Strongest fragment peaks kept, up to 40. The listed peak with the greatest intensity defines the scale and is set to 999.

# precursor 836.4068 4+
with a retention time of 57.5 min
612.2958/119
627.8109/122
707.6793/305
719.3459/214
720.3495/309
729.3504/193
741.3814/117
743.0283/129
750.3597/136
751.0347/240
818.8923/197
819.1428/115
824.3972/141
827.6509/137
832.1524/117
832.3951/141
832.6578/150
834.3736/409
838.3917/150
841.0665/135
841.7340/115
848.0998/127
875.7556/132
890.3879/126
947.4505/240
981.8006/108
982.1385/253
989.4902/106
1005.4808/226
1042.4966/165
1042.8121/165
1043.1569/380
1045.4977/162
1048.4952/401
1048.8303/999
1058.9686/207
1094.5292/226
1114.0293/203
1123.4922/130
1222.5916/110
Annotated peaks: -
Rank 1: unknown
Observed mass: 3341.598 Da

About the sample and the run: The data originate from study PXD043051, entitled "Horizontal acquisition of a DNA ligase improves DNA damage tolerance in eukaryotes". Sampled organism(s): Adineta vaga. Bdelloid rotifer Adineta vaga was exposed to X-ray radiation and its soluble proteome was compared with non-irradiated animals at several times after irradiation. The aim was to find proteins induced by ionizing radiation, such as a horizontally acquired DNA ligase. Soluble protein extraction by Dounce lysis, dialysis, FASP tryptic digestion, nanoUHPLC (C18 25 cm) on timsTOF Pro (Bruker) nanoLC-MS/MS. Conditions of this sample: material: whole animal soluble protein extract. The protease used was trypsin. Note that the instrument was timsTOF Pro.